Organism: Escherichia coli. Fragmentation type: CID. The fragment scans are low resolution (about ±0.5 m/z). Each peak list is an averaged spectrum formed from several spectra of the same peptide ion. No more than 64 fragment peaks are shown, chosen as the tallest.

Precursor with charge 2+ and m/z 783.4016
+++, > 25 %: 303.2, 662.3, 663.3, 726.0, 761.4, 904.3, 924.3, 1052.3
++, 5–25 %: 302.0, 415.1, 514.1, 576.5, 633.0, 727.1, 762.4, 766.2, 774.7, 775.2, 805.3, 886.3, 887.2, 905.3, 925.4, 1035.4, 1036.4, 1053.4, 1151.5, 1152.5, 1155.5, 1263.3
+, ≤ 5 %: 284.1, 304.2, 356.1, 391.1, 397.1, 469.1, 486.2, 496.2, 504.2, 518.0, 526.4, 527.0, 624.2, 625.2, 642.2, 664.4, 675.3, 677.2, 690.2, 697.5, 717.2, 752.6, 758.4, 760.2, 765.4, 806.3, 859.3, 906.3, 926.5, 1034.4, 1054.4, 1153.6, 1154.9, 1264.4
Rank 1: DGEIVQYVPFDKR (99%)
Elemental formula: C71H108N18O22
Intensity explained: 84%
Bond coverage: 9 of 12
Protein: 1,6-anhydro-N-acetylmuramyl-L-alanine amidase AmpD (ampD, P13016)
Residues: 81-93
Taxon: Escherichia coli
Fragment annotation: 284.1 (b3-H2O) | 302.0 (b3) | 303.2 (y2) | 397.1 (b4-H2O) | 415.1 (b4) | 486.2 (a5) | 496.2 (b5-H2O) | 514.1 (b5) | 576.5 (y9 2+) | 624.2 (b6-H2O) | 625.2 (b6-NH3) | 633.0 (y10 2+) | 642.2 (b6) | 662.3 (y5) | 663.3 (y5 iso1) | 697.5 (y11 2+) | 726.0 (y12 2+) | 761.4 (y6) | 762.4 (y6 iso1) | 775.2 (precursor-NH3 2+) | 805.3 (b7) | 806.3 (b7 iso1) | 886.3 (b8-H2O) | 904.3 (b8) | 905.3 (b8 iso1) | 924.3 (y7) | 925.4 (y7 iso1) | 1034.4 (y8-H2O) | 1035.4 (y8-NH3) | 1036.4 (y8-NH3 iso1) | 1052.3 (y8) | 1053.4 (y8 iso1) | 1151.5 (y9) | 1152.5 (y9 iso1) | 1263.3 (b11) | 1264.4 (b11 iso1)